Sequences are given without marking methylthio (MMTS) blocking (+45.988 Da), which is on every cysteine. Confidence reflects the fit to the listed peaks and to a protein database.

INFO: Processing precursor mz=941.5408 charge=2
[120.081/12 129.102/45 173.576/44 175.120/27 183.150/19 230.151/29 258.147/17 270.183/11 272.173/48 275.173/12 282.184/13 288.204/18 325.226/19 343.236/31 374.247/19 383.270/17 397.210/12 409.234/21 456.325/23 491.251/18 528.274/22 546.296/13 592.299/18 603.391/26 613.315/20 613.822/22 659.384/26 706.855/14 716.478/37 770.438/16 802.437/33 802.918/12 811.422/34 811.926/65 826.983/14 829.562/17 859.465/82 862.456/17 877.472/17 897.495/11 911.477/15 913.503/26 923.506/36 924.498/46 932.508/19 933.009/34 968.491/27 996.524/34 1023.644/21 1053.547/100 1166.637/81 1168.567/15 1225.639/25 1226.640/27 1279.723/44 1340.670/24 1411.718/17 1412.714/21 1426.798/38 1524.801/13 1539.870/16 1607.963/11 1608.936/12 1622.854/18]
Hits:
#1 TKLLFILGHGPLTSEQK (99%)
Molecular formula: C87H144N22O24 | Matched intensity: 49% | Source protein: Odorant-binding protein 1a (Obp1a, Q9D3H2) | Organism: Mus musculus | Observed mass: 1881.067 Da | Residues whose order the peaks leave open: T1-K2, P11-L12, S14-E15, Q16-K17
Peaks accounted for: 120.081: immonium F | 129.102: y1-H2O | 230.151: b2 | 258.147: y2-NH3 | 275.173: y2 | 325.226: b3-H2O | 343.236: b3 | 374.247: internal LLF | 456.325: b4 | 491.251: y4 | 528.274: internal PLTSE | 592.299: y5 | 603.391: b5 | 716.478: b6 | 770.438: y14++ | 802.437: y7 | 826.983: y15++ | 829.562: b7 | 859.465: y8 | 996.524: y9 | 1023.644: b9 | 1053.547: y10 | 1166.637: y11 | 1279.723: y12 | 1426.798: y13 | 1539.870: y14

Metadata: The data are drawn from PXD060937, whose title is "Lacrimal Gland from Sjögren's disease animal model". Sample from Mus musculus. Sample conditions: material: lacrimal gland; strain: BALB/c; health: healthy control; time: 38 weeks of age; extract: urea lysate, S-Trap tryptic digest. The enzyme used for digestion was trypsin. For these measurements the instrument was Orbitrap Fusion ETD and fragmentation was done by HCD.